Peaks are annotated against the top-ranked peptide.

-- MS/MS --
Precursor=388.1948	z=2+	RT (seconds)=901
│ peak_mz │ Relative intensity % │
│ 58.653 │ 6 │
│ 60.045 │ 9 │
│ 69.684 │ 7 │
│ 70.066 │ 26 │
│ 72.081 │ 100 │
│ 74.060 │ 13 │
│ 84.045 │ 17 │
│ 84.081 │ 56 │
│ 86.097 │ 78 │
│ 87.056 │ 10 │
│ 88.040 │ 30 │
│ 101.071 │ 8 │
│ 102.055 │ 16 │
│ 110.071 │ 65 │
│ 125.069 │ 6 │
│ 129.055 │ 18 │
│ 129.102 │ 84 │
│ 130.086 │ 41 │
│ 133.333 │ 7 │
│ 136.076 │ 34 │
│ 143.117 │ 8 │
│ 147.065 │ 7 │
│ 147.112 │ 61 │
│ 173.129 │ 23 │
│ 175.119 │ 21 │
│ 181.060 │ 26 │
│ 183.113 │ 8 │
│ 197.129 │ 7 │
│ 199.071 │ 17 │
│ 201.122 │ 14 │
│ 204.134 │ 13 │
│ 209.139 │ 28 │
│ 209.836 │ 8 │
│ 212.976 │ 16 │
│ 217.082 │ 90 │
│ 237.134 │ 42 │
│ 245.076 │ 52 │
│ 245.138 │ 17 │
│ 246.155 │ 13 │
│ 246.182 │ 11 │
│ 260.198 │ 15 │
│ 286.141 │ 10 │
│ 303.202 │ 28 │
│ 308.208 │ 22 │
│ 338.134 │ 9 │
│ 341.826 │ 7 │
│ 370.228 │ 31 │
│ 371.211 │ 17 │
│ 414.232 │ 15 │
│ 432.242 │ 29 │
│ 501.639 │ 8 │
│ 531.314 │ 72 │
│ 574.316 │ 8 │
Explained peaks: 147.11: y1 | 246.18: y2 | 303.20: y3 | 432.24: y4 | 531.31: y5 | 245.08: b2 | 129.10: y1-H2O | 130.09: y1-NH3 | 414.23: y4-H2O | 88.04: a1 | 217.08: a2 | 286.14: internal VEG | 72.08: V immonium | 84.05: E-H2O immonium | 84.08: K-NH3 immonium | 102.06: E immonium
Match: DEVEGVK
Reliability: 98%
Mods: none; Mass error: -1.2 ppm; Cleavages seen: 5 of 6; Organism: Bos taurus

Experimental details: Source organism: Bos taurus. Enzyme: trypsin. Acquisition instrument: Q Exactive HF.